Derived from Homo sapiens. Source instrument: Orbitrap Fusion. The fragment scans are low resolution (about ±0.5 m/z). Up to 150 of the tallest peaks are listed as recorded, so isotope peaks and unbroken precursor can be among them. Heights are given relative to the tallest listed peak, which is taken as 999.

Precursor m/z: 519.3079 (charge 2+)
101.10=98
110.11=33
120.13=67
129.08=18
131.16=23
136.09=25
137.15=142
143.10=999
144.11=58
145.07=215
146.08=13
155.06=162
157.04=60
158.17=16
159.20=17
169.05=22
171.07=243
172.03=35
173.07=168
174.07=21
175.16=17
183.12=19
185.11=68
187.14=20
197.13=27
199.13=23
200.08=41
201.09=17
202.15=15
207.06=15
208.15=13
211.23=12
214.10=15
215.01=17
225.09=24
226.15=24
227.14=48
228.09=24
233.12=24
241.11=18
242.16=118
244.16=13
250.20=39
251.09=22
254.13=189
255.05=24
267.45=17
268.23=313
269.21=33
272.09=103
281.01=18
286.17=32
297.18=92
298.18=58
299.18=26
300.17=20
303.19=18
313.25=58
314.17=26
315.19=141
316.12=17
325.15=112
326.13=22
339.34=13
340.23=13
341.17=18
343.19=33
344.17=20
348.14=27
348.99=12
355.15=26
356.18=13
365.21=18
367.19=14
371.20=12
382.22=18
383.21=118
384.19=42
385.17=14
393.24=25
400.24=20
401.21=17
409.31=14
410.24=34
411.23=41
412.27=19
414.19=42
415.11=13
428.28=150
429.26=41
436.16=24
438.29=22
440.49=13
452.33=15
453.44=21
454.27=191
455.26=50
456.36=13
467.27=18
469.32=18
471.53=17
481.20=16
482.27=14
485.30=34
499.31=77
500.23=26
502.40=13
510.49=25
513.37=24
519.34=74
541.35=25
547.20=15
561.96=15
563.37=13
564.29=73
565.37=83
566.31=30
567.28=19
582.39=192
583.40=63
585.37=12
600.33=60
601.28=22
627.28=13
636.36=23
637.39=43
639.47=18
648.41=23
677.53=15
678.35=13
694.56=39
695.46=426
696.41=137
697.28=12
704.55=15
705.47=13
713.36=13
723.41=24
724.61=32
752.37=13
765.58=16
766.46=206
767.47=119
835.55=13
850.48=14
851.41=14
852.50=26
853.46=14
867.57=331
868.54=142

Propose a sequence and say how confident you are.
GITALQADIK(+8)
Conf.: firm

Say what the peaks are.
143.10 -> a2 | 695.46 -> y6 | 867.57 -> y8 | 268.23 -> y2 | 171.07 -> b2 | 766.46 -> y7 | 582.39 -> y5 | 454.27 -> y4 | 254.13 -> b3-18 | 155.06 -> y1 | 428.28 -> a5 | 868.54 -> y8 M+1 | 137.15 -> y1-18 | 315.19 -> a4 | 696.41 -> y6 M+1 | 767.47 -> y7 M+1 | 383.21 -> y3 | 325.15 -> b4-18 | 272.09 -> b3 | 565.37 -> y5-17 | 564.29 -> y5-18 | 583.40 -> y5 M+1 | 455.26 -> y4 M+1 | 637.39 -> b7-18 | 384.19 -> y3 M+1 | 250.20 -> y2-18 | 343.19 -> b4 | 438.29 -> b5-18